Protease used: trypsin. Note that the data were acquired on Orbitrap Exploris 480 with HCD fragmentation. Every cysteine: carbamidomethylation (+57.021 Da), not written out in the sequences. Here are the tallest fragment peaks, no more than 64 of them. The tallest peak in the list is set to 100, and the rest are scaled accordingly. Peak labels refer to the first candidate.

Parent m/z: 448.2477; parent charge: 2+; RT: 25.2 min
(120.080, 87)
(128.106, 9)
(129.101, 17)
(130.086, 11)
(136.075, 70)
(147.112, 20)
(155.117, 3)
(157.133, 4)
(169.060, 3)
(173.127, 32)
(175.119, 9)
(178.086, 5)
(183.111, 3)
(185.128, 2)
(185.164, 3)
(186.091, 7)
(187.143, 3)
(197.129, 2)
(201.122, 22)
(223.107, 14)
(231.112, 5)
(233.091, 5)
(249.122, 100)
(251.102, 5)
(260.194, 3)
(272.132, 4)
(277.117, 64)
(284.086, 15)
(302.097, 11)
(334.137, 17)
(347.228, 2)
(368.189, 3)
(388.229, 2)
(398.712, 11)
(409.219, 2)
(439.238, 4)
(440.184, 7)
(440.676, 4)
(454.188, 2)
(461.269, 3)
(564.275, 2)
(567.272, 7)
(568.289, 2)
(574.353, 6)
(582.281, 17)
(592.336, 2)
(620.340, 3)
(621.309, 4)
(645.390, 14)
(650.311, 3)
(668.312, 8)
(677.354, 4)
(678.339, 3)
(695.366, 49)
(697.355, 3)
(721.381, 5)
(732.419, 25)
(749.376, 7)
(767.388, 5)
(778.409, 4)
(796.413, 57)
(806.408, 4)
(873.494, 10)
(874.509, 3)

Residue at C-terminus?
K, that is, lysine.

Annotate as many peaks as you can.
y1 = 147.112 | y2 = 260.194 | y3 = 347.228 | y4 = 461.269 | y5 = 574.353 | y6 = 645.390 | y7 = 732.419 | b2 = 251.102 | b7 = 749.376 | y1-18 = 129.101 | y1-17 = 130.086 | b2-18 = 233.091 | a2 = 223.107 | a7 = 721.381 | precursor-18^2 = 439.238 | imm. Y = 136.075

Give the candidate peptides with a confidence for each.
YSALNSLK
P(correct): 0.99
Other candidates: none in contention

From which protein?
Uncharacterized protein C06E1.9 (C06E1.9, P34304), residues 507 to 514.